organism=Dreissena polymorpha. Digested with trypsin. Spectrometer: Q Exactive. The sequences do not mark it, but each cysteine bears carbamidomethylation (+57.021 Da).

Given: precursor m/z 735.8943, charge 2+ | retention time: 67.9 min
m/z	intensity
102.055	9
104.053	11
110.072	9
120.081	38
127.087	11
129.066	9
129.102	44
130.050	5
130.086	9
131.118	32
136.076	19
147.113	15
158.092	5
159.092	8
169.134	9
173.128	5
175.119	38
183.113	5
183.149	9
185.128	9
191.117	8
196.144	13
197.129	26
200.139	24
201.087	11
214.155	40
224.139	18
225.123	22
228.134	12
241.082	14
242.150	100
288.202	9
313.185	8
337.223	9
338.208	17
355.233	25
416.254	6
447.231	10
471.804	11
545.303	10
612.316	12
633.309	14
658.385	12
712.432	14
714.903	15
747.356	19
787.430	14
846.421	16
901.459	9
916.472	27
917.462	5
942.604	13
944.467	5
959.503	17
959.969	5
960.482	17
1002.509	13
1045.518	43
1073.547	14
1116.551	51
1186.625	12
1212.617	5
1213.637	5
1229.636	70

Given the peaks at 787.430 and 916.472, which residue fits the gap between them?
A difference of 129.042 is observed; it matches glutamate (E), residue mass 129.043.

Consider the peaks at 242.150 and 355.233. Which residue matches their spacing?
With a residue mass of 113.084, leucine or isoleucine (L/I) matches the gap of 113.083.

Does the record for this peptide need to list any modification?
None to report.

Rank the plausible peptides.
1) LQLAEEELEQLR | 0.99

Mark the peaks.
y1 175.119 | y2 288.202 | y4 545.303 | y5 658.385 | y6 787.430 | y7 916.472 | y8 1045.518 | y9 1116.551 | y10 1229.636 | b2 242.150 | b3 355.233 | y1-NH3 158.092 | y10-NH3 1212.617 | b2-H2O 224.139 | b2-NH3 225.123 | b3-H2O 337.223 | b3-NH3 338.208 | a2 214.155 | internal-LA 185.128 | internal-AE 201.087 | internal-QLA 313.185 | imm E 102.055